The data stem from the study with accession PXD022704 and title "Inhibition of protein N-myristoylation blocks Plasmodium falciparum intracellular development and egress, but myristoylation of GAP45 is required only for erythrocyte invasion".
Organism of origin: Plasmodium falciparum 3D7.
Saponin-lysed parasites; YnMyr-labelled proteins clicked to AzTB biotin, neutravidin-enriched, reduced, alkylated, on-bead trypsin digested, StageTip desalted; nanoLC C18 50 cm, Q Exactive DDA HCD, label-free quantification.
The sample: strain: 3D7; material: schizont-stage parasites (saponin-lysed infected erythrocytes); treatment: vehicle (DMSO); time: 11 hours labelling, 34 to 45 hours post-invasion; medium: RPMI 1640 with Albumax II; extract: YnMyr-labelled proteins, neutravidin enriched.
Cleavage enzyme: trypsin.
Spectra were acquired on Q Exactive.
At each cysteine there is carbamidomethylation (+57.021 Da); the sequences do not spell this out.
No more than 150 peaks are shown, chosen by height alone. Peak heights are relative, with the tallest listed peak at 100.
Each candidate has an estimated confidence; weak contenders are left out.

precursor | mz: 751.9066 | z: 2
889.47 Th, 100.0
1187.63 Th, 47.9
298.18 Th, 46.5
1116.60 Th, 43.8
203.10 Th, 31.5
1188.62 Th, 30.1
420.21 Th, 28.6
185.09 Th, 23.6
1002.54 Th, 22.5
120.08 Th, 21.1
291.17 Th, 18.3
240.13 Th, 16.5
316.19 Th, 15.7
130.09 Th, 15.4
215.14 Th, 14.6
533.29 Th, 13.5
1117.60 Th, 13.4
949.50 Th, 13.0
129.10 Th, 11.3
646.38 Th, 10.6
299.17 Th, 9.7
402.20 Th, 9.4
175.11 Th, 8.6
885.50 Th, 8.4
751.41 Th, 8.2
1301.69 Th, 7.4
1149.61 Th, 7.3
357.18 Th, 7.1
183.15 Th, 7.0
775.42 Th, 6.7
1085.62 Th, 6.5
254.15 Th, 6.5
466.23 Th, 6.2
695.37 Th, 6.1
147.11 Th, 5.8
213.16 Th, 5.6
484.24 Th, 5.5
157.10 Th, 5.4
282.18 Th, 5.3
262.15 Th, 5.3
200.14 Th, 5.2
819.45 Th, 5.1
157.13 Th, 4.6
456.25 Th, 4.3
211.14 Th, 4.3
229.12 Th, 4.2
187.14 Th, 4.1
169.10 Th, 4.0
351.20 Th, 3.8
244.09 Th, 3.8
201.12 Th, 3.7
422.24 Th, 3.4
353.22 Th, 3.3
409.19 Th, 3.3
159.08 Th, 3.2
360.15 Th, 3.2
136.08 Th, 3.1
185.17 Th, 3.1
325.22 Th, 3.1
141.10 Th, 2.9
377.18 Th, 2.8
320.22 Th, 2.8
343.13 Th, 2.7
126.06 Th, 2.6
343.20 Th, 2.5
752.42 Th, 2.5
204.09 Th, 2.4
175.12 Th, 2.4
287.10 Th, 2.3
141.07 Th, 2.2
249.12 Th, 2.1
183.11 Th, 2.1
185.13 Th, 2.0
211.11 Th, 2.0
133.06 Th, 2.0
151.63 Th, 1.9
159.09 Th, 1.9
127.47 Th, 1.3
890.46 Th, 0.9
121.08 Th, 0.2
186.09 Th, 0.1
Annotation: 147.11 (y(1) +K), 291.17 (y(3) +GS), 420.21 (y(4) +E), 533.29 (y(5) +I), 646.38 (y(6) +L), 775.42 (y(7) +E), 889.47 (y(8) +N), 1002.54 (y(9) +I), 1116.60 (y(10) +N), 1187.63 (y(11) +A), 203.10 (b(2) +TT), 316.19 (b(3) +I), 129.10 (y(1)-H2O), 130.09 (y(1)-NH3), 402.20 (y(4)-H2O), 185.09 (b(2)-H2O), 298.18 (b(3)-H2O), 484.24 (b(5)-NH3), 175.11 (a(2)), 157.13 (internal-IA-CO), 185.13 (internal-IA), 186.09 (internal-AN), 187.14 (internal-TI-CO), 215.14 (internal-TI), 244.09 (internal-NE), 299.17 (internal-IAN), 357.18 (internal-INE), 1117.60 (y(10) iso1)
Potential peptides:
1. TTIANINELIEGSK (near certain)
Elemental formula: C64H111N17O24
Intensity explained: 66%
Bonds covered: 11 of 13
Order not fixed by the main ion series: G12-S13